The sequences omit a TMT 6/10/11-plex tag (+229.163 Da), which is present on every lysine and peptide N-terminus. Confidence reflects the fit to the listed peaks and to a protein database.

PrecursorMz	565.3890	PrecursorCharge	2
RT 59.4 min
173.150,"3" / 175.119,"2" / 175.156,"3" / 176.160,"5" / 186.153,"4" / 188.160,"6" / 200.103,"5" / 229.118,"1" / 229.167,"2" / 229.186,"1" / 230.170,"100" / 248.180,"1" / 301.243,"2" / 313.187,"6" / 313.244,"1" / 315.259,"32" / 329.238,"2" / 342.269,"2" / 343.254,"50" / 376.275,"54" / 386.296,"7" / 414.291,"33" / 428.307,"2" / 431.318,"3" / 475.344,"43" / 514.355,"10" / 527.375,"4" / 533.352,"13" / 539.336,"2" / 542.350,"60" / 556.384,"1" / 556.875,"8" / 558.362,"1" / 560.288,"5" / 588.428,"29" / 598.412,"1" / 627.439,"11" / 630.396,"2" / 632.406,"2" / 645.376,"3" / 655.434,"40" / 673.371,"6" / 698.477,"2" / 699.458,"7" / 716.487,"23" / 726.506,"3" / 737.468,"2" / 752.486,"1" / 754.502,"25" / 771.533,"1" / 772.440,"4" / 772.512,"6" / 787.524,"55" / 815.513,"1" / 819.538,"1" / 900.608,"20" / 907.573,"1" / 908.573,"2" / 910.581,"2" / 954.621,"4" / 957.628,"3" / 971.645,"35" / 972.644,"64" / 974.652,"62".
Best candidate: LAAGLVK
P(correct): 0.70
Precursor neutral mass: 1128.763 Da
Annotated peaks: 376.275 y1, 475.344 y2, 588.428 y3, 716.487 y5, 787.524 y6, 343.254 b1, 414.291 b2, 542.350 b4, 655.434 b5, 754.502 b6, 627.439 y4-H2O, 699.458 y5-NH3, 315.259 a1, 386.296 a2, 514.355 a4, 726.506 a6, 556.384 precursor-H2O(2+), 556.875 precursor-NH3(2+), 200.103 internal-AAG, 313.187 internal-AAGL, 230.170 intact tag

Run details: Origin (species): Drosophila melanogaster. Sample details: run type: fraction series; strain: w1118; material: thorax (skeletal muscle), male; mixed conditions: age 1 week and 8 weeks; fraction: 11. The proteins had been digested by trypsin. The measurements used Orbitrap Fusion as the mass spectrometer and HCD for fragmentation.